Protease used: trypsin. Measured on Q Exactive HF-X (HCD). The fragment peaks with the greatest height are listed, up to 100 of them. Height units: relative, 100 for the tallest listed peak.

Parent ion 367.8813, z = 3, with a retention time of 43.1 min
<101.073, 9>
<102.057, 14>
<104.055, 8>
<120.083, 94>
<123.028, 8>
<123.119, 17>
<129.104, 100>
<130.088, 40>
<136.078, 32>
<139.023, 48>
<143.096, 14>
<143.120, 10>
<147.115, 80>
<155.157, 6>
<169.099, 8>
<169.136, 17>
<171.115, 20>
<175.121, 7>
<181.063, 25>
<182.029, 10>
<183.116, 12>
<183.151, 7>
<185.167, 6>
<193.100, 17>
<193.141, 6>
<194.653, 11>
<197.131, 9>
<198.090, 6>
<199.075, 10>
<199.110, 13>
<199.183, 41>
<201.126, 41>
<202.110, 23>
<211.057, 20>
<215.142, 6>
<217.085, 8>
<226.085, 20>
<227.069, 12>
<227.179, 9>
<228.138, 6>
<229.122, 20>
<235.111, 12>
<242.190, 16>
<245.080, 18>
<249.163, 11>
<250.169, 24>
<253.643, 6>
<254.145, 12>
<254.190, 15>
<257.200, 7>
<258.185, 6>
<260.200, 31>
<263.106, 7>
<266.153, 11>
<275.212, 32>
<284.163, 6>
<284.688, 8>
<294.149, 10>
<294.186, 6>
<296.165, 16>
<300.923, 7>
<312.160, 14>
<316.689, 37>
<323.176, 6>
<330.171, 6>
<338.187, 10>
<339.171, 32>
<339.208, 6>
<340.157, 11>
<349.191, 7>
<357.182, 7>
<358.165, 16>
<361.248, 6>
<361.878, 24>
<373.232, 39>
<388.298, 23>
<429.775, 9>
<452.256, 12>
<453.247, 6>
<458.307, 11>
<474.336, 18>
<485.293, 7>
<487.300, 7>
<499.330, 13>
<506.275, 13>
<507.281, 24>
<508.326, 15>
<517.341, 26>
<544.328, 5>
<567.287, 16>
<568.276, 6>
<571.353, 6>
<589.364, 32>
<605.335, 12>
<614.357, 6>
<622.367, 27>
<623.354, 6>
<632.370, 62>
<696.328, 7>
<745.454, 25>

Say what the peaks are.
| m/z | ion |
|---|---|
| 147.12 | y1+ +K |
| 275.21 | y2+ +K |
| 388.30 | y3+ +I |
| 194.65 | y3++ |
| 517.34 | y4+ +E |
| 632.37 | y5+ +D |
| 316.69 | y5++ |
| 745.45 | y6+ +L |
| 373.23 | y6++ |
| 429.78 | y7++ +L |
| 357.18 | b3+ +QDL |
| 129.10 | y1-H2O+ |
| 130.09 | y1-NH3+ |
| 257.20 | y2-H2O+ |
| 258.19 | y2-NH3+ |
| 499.33 | y4-H2O+ |
| 250.17 | y4-H2O++ |
| 614.36 | y5-H2O+ |
| 226.09 | b2-H2O+ |
| 227.07 | b2-NH3+ |
| 339.17 | b3-H2O+ |
| 340.16 | b3-NH3+ |
| 452.26 | b4-H2O+ |
| 567.29 | b5-H2O+ |
| 568.28 | b5-NH3+ |
| 696.33 | b6-H2O+ |
| 101.07 | a1+ |
| 361.88 | precursor-H2O+++ |
| 358.17 | internal LDE |
| 102.06 | imm E |

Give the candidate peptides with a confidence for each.
QDLLDEIKK 99%

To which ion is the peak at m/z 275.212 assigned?
m/z 275.212 is assigned as y2+, that is, the last 2 residues (KK), charge 1+.